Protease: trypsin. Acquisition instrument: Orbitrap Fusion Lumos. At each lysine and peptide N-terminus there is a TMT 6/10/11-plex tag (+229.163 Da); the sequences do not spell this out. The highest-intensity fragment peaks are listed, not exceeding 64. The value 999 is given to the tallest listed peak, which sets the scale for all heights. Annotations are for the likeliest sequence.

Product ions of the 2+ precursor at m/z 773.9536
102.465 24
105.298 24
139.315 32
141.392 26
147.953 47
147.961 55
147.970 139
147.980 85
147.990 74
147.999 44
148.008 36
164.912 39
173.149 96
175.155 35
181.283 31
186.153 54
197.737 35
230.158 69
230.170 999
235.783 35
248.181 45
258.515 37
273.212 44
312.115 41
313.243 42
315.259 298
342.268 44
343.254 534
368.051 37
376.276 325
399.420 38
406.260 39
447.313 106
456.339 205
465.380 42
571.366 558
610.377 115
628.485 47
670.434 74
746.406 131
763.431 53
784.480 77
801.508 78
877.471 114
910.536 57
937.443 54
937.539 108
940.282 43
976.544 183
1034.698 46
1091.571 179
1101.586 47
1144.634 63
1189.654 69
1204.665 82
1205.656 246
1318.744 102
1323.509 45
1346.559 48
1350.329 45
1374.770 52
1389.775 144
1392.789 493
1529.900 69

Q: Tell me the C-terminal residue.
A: K, lysine.

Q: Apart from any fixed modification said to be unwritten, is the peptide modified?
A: Yes, the peptide is modified: oxidation on H6.

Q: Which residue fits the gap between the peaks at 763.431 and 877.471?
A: The gap equals 114.040 and corresponds to asparagine (N), which has a residue mass of 114.043.

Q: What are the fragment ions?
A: 376.276: y1 +K; 447.313: y2 +A; 610.377: y3 +Y; 763.431: y4 +H(+15.99); 877.471: y5 +N; 976.544: y6 +V; 1091.571: y7 +D; 343.254: b1 +L; 456.339: b2 +I; 571.366: b3 +D; 670.434: b4 +V; 784.480: b5 +N; 937.539: b6 +H(+15.99); 746.406: y4-NH3; 315.259: a1; 230.170: tag ion

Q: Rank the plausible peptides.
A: LIDVNH(+15.99)YAK
Estimated confidence: strong, 90%

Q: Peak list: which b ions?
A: b1, b2, b3, b4, b5 and b6.

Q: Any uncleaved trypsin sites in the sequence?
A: No, none.

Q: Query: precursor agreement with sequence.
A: We calculate m/z 773.9533, so the error is +0.4 ppm.